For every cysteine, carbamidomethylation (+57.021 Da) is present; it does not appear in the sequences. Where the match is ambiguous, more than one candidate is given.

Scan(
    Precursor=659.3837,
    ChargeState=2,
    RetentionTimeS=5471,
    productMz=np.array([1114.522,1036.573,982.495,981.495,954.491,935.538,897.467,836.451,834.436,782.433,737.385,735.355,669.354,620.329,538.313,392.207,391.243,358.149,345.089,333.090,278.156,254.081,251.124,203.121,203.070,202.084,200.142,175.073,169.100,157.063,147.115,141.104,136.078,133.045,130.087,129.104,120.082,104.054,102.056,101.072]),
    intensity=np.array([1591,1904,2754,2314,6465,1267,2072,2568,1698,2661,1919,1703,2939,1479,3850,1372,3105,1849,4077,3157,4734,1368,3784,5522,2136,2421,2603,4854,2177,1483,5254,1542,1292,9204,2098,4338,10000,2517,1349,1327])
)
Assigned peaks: y1 (147.115) | y7 (737.385) | y8 (836.451) | y9 (935.538) | y10 (1036.573) | b2 (169.100) | y1-H2O (129.104) | y1-NH3 (130.087) | a2 (141.104) | imm(F) (120.082)
Best hit: APLTVVADGLFSK
Confidence: 0.99
Calculated mass: 1316.7340 Da | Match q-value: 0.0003 | Taxon: Homo sapiens | Precursor neutral mass: 1316.753 Da

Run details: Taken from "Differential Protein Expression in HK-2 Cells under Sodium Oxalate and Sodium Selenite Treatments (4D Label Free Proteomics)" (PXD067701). The sample comes from Homo sapiens. The sample: strain: HK-2; material: cells; treatment: sodium oxalate. For digestion, trypsin was used. The instrument in this experiment was Q Exactive; ions were fragmented by HCD.